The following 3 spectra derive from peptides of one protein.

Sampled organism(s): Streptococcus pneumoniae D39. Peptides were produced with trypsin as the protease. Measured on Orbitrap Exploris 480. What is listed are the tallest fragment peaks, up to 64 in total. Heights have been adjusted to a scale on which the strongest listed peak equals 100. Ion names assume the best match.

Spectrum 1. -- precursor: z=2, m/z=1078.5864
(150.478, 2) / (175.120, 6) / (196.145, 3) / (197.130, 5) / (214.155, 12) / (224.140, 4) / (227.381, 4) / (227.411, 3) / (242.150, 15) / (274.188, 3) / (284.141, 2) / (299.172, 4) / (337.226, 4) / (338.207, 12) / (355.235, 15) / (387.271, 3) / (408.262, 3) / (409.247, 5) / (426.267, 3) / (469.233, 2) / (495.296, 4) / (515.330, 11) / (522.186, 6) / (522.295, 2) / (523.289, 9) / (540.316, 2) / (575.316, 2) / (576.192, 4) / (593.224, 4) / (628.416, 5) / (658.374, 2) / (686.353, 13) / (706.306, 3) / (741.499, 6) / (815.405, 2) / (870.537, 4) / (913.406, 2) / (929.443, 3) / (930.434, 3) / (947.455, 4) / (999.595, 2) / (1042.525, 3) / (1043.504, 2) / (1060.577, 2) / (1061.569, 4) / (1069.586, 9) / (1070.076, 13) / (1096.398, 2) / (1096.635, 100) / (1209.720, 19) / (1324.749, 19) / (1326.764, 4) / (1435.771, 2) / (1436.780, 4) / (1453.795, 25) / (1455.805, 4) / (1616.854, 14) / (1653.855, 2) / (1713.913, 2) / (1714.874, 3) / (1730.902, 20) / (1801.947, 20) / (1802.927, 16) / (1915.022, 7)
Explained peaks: 175.120 y1 +R, 274.188 y2 +V, 387.271 y3 +I, 515.330 y5 +GA, 628.416 y6 +I, 741.499 y7 +L, 870.537 y8 +E, 999.595 y9 +E, 1096.635 y10 +P, 1209.720 y11 +I, 1324.749 y12 +D, 1453.795 y13 +E, 1616.854 y14 +Y, 1730.902 y15 +N, 1801.947 y16 +A, 1915.022 y17 +L, 242.150 b2 +QL, 355.235 b3 +L, 426.267 b4 +A, 540.316 b5 +N, 947.455 b8 +YED, 1435.771 y13-H2O, 1436.780 y13-NH3, 224.140 b2-H2O, 337.226 b3-H2O, 338.207 b3-NH3, 408.262 b4-H2O, 409.247 b4-NH3, 523.289 b5-NH3, 686.353 b6-NH3, 815.405 b7-NH3, 929.443 b8-H2O, 1042.525 b9-H2O, 1043.504 b9-NH3, 214.155 a2, 1069.586 p-H2O^2, 1070.076 p-NH3^2, 299.172 int. LAN, 469.233 int. IPEE, 522.186 int. NYED
Best match: QLLANYEDIPEELIGAIVR
Posterior probability: 0.99

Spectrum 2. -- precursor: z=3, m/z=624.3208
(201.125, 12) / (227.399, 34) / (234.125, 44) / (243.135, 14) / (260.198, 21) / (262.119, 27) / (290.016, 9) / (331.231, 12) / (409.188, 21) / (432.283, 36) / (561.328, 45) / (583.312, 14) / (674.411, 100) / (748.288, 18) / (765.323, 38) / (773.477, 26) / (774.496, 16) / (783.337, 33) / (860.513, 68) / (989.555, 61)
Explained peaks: 260.198 y2 +LK, 331.231 y3 +A, 432.283 y4 +T, 561.328 y5 +E, 674.411 y6 +I, 773.477 y7 +V, 860.513 y8 +S, 989.555 y9 +E, 262.119 b2 +NF, 409.188 b3 +F, 783.337 b7, 765.323 b7-H2O, 234.125 a2, 243.135 int. IE
Best match: NFFDTSAVESVIETALK
Posterior probability: 0.99

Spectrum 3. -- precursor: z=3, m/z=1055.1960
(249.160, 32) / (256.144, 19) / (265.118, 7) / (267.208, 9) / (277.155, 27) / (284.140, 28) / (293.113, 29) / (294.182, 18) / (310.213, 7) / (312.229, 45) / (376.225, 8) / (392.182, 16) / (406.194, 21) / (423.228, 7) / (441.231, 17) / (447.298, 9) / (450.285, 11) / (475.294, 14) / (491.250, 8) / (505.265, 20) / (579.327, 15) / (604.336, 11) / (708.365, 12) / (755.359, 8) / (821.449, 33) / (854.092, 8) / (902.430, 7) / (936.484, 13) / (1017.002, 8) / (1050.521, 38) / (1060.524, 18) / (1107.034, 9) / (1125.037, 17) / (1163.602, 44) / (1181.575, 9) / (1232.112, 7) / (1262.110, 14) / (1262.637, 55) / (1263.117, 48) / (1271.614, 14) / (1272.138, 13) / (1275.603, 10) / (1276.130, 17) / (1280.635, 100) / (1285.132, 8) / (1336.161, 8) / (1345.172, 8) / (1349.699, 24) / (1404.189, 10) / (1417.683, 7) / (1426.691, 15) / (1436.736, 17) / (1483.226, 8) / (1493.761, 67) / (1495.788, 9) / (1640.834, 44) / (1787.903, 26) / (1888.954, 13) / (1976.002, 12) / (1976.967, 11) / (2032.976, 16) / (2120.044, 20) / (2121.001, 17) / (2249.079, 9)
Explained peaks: 450.285 y3 +FKR, 579.327 y4 +E, 708.365 y5 +E, 821.449 y6 +L, 936.484 y7 +D, 1050.521 y8 +N, 1163.602 y9 +I, 1349.699 y11 +SV, 1436.736 y12 +S, 1493.761 y13 +G, 1640.834 y14 +F, 1787.903 y15 +F, 1888.954 y16 +T, 1976.002 y17 +S, 2032.976 y18 +G, 1017.002 y18^2, 2120.044 y19 +S, 1060.524 y19^2, 2249.079 y20 +E, 1125.037 y20^2, 1181.575 y21^2 +L, 1232.112 y22^2 +T, 1280.635 y23^2 +P, 1345.172 y24^2 +E, 1426.691 y25^2 +Y, 1483.226 y26^2 +I, 312.229 b3 +VVI, 475.294 b4 +Y, 604.336 b5 +E, 1271.614 y23-H2O^2, 1272.138 y23-NH3^2, 1336.161 y24-H2O^2, 1417.683 y25-H2O^2, 447.298 a4, 249.160 int. IY-CO, 265.118 int. YE-CO, 277.155 int. IY, 293.113 int. YE, 376.225 int. VIY, 505.265 int. VIYE
Best match: VVIYEPTLESGSTFFGSSVINDLEEFKR
Posterior probability: 0.99

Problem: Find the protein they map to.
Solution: UDP-glucose 6-dehydrogenase (cps2K, Q9ZIH8).

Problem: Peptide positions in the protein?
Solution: NFFDTSAVESVIETALK (90-106), QLLANYEDIPEELIGAIVR (266-284), VVIYEPTLESGSTFFGSSVINDLEEFKR (355-382).

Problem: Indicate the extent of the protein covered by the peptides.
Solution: 16% coverage, from 64 of 412 residues.